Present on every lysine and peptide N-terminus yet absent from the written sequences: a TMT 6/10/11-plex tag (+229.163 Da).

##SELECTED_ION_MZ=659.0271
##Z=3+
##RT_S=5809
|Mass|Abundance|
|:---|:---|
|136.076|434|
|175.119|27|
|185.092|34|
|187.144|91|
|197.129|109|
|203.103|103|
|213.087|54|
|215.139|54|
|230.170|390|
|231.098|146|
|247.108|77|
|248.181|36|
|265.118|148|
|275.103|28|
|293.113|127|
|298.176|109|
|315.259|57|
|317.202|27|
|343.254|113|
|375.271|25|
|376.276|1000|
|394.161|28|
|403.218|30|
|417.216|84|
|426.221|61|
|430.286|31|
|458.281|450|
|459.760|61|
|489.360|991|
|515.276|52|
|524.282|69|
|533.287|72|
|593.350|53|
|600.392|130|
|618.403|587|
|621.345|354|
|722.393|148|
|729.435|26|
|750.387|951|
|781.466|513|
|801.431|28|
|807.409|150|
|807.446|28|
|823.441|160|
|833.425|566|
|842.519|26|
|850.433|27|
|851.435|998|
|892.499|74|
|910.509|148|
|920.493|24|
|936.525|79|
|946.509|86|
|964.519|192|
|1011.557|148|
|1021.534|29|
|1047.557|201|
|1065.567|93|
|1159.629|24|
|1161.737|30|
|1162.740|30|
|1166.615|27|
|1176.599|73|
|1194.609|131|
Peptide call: LDYETITEYELK - very strong
Calculated monoisotopic mass: 1974.0603 Da; Error: -0.4 ppm; Explained intensity: 89%; Bonds covered: 11 of 11; Taxon: Drosophila melanogaster; Precursor neutral mass: 1974.059 Da; Order taken from the database: none
Matched peaks:
y(1) 376.276
y(2) 489.360
y(3) 618.403
y(4) 781.466
y(5) 910.509
y(6) 1011.557
b(1) 343.254
b(2) 458.281
b(3) 621.345
b(4) 750.387
b(5) 851.435
b(6) 964.519
b(7) 1065.567
b(8) 1194.609
y(3)-H2O 600.392
y(5)-H2O 892.499
b(5)-H2O 833.425
b(6)-H2O 946.509
b(7)-H2O 1047.557
b(8)-H2O 1176.599
a(1) 315.259
a(2) 430.286
a(3) 593.350
a(4) 722.393
a(5) 823.441
a(6) 936.525
a(8) 1166.615
internal-TI-CO 187.144
internal-TI-H2O 197.129
internal-ET-CO 203.103
internal-ET-H2O 213.087
internal-TI 215.139
internal-ET 231.098
internal-YE-CO 265.118
internal-YE-H2O 275.103
internal-YE 293.113
internal-YET 394.161
imm(Y) 136.076
cleaved tag 230.170

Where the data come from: Material from Drosophila melanogaster was analysed. Digestion: trypsin. Spectra were acquired by HCD fragmentation; the instrument was Orbitrap Fusion.